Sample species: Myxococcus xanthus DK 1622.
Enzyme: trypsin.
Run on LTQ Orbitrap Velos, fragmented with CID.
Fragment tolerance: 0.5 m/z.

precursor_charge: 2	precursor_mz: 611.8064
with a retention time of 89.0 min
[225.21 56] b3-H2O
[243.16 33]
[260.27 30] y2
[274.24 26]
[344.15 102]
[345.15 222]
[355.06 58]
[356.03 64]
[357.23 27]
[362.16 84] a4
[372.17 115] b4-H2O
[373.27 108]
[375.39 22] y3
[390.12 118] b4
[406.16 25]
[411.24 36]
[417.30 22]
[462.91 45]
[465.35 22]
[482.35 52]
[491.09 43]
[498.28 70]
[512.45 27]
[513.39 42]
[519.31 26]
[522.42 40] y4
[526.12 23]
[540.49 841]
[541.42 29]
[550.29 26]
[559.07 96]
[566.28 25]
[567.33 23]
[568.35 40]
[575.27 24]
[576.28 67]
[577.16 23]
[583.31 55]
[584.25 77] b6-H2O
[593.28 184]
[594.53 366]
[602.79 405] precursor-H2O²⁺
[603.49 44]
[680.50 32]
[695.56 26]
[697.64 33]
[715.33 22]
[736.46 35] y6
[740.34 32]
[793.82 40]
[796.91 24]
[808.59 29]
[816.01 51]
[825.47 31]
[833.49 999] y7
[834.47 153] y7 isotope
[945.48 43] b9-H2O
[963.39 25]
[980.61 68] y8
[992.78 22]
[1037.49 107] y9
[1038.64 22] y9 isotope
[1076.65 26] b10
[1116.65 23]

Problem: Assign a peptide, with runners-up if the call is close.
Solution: ANGFPDVFDLK
Probability correct: 99%

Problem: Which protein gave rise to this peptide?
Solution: Rhodanese domain protein (MXAN_0199, Q1DFU2), residues 78 to 88.

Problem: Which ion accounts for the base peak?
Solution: m/z 833.49 represents y7, namely the last 7 residues (PDVFDLK), charge 1+.

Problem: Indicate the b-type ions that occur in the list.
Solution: b4 and b10.

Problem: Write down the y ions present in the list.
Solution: y2, y3, y4, y6, y7, y8 and y9.